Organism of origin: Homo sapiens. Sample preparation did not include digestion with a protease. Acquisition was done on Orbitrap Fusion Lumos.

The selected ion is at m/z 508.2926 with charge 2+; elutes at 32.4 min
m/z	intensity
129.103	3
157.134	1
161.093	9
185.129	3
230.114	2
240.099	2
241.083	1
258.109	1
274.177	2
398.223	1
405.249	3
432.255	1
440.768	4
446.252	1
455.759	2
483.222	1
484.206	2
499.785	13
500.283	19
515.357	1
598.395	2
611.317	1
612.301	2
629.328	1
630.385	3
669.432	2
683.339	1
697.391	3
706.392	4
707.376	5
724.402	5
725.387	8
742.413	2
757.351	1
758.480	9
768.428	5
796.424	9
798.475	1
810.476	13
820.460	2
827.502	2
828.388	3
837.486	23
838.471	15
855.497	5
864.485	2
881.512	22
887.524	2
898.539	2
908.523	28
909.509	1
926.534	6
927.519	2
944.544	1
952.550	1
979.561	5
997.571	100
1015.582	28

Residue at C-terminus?
Residue: alanine (A).

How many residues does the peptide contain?
Residue count: 9.

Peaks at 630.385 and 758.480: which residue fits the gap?
The gap is 128.095, which matches lysine (K), residue mass 128.095.

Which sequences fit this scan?
* QEKDKLLAA - 99%

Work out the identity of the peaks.
161.093: y2, 230.114: a2, 240.099: b2-H2O, 241.083: b2-NH3, 258.109: b2, 274.177: y3, 483.222: b4-H2O, 484.206: b4-NH3, 499.785: prec-NH3++, 515.357: y5, 611.317: b5-H2O, 612.301: b5-NH3, 629.328: b5, 630.385: y6, 724.402: b6-H2O, 725.387: b6-NH3, 742.413: b6, 758.480: y7, 827.502: a7, 837.486: b7-H2O, 838.471: b7-NH3, 855.497: b7, 887.524: y8, 898.539: a8, 908.523: b8-H2O, 909.509: b8-NH3, 926.534: b8, 1015.582: prec

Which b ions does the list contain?
b2, b5, b6, b7 and b8.

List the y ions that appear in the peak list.
y2, y3, y5, y6, y7 and y8.